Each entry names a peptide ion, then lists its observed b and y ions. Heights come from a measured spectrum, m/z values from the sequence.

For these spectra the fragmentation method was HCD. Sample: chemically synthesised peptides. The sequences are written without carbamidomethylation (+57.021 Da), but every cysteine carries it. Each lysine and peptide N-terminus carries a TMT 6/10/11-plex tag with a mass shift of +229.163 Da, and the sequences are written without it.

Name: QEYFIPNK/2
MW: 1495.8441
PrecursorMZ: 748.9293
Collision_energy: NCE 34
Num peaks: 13
358.229 20 b1
376.276 16 y1
487.271 27 b2
490.319 4 y2
587.371 100 y3
650.335 25 b3
700.456 12 y4
797.403 43 b4
847.524 6 y5
910.487 27 b5
1010.587 4 y6
1121.583 1 b7
1139.630 3 y7

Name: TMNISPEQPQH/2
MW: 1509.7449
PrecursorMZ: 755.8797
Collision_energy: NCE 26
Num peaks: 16
156.077 69 y1
284.135 4 y2
331.218 4 b1
381.188 85 y3
462.258 4 b2
509.247 4 y4
576.301 7 b3
689.385 22 b4
735.342 16 y6
776.417 57 b5
822.374 6 y7
935.458 2 y8
1002.513 29 b7
1130.571 100 b8
1180.542 1 y10
1355.683 33 b10

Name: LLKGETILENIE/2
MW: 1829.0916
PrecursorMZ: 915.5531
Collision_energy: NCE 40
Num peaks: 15
148.060 5 y1
261.145 5 y2
343.254 19 b1
456.338 10 b2
550.858 100 b6²⁺
607.400 66 b7²⁺
663.942 39 b8²⁺
728.463 31 b9²⁺
785.484 21 b10²⁺
813.596 5 b3
870.618 2 b4
999.660 7 b5
1100.708 8 b6
1213.792 3 b7
1326.876 1 b8

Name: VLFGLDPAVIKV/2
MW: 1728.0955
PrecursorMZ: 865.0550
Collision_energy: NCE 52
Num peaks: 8
329.239 100 b1
442.323 34 b2
475.344 9 y2
588.428 5 y3
589.391 10 b3
646.413 12 b4
759.497 2 b5
874.524 9 b6

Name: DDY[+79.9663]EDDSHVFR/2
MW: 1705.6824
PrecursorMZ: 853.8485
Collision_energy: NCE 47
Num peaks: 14
175.119 97 y1
322.187 37 y2
345.197 63 b1
421.256 20 y3
460.224 100 b2
558.315 11 y4
645.347 58 y5
703.254 16 b3
760.374 15 y6
832.296 10 b4
875.401 3 y7
947.323 17 b5
1062.350 27 b6
1149.382 7 b7

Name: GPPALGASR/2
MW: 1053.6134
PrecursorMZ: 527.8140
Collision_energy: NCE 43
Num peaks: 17
175.119 58 y1
262.151 7 y2
287.192 62 b1
333.188 2 y3
336.195 6 y7²⁺
384.244 23 b2
384.722 9 y8²⁺
390.210 15 y4
481.297 3 b3
503.294 12 y5
552.334 100 b4
574.331 10 y6
665.418 20 b5
671.383 26 y7
722.440 42 b6
768.436 34 y8
793.477 11 b7

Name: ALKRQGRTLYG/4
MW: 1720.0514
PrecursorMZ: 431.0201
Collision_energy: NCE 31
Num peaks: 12
239.103 94 y2
301.207 19 b1
309.888 100 b4³⁺
352.574 12 b5³⁺
386.278 56 b3²⁺
423.615 19 b7³⁺
457.298 6 b8³⁺
464.329 6 b4²⁺
475.762 6 y8²⁺
494.993 25 b9³⁺
666.357 19 y6
794.416 38 y7

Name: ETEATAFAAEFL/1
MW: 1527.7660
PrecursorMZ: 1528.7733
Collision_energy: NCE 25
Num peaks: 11
359.213 7 b1
460.260 7 b2
589.303 15 b3
660.340 26 b4
761.388 41 b5
832.425 60 b6
979.493 81 b7
1050.531 88 b8
1121.568 74 b9
1250.610 100 b10
1397.679 59 b11

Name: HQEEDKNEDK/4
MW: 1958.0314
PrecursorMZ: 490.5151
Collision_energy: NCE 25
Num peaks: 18
248.147 4 b2²⁺
312.669 7 b3²⁺
367.229 8 b1
376.276 8 y1
377.190 4 b4²⁺
409.224 8 b6³⁺
434.704 4 b5²⁺
447.238 8 b7³⁺
490.253 100 b8³⁺
528.595 3 b9³⁺
546.327 3 y5²⁺
603.840 8 y6²⁺
613.333 4 b6²⁺
620.345 4 y3
668.361 8 y7²⁺
670.354 3 b7²⁺
732.883 5 y8²⁺
734.388 4 y4

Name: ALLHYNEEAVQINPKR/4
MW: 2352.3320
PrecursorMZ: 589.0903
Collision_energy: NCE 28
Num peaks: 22
175.119 3 y1
315.218 2 y3²⁺
332.721 100 b4²⁺
414.252 23 b5²⁺
428.782 2 y5²⁺
471.274 29 b6²⁺
492.811 8 y6²⁺
527.375 56 b3
535.795 21 b7²⁺
542.345 12 y7²⁺
563.976 8 y12³⁺
577.864 29 y8²⁺
600.317 12 b8²⁺
609.662 12 y13³⁺
635.835 8 b9²⁺
642.385 29 y9²⁺
664.434 20 b4
685.369 5 b10²⁺
706.907 27 y10²⁺
749.399 2 b11²⁺
763.928 52 y11²⁺
845.460 32 y12²⁺

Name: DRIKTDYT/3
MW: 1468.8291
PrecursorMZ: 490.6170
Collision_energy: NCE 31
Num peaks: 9
120.066 44 y1
251.153 56 b2²⁺
283.129 22 y2
345.197 56 b1
485.276 100 y6²⁺
563.327 44 y7²⁺
594.361 56 b6²⁺
614.382 11 b3
969.545 11 y6